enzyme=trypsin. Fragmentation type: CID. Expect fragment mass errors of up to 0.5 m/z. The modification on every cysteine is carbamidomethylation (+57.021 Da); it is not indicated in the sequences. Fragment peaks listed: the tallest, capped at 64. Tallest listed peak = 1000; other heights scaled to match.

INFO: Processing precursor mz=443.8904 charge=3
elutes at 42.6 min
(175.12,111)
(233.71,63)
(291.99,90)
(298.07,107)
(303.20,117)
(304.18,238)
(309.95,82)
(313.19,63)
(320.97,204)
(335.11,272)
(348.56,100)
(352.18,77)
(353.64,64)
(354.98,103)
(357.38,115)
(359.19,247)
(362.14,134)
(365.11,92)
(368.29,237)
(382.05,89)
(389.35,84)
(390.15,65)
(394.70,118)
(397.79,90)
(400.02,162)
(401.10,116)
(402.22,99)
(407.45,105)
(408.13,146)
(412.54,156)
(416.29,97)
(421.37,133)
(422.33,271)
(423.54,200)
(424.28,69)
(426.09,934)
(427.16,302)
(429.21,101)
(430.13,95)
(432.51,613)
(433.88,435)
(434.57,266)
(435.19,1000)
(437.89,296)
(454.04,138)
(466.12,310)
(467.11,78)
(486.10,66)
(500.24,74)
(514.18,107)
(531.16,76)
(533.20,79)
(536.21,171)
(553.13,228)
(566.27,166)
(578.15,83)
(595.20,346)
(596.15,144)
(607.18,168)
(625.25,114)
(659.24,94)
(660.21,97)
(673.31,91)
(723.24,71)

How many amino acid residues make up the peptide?
Peptide length = 11 residues.

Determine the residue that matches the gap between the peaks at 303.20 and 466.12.
Delta = 162.92; match: tyrosine (Y) (residue mass 163.06).

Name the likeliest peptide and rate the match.
1) HGLLDAQEYQR, 99%

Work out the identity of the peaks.
432.51 b8 2+, 595.20 y4, 466.12 y3, 304.18 b6 2+, 368.29 b7 2+, 536.21 b5, 607.18 b6, 596.15 y4 isotope, 362.14 y5 2+, 303.20 y2, 175.12 y1, 514.18 b9 2+, 397.79 y6 2+, 578.15 b10 2+ or y4-NH3, 467.11 y3 isotope, 723.24 y5, 233.71 y3 2+

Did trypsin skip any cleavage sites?
Zero missed sites.

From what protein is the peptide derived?
Inner membrane protein YejM (yejM, P0AD29), residues 221 to 231.

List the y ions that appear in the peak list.
y1, y2, y3, y4, y5 and y6.

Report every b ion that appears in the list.
b5, b6, b7, b8 and b9.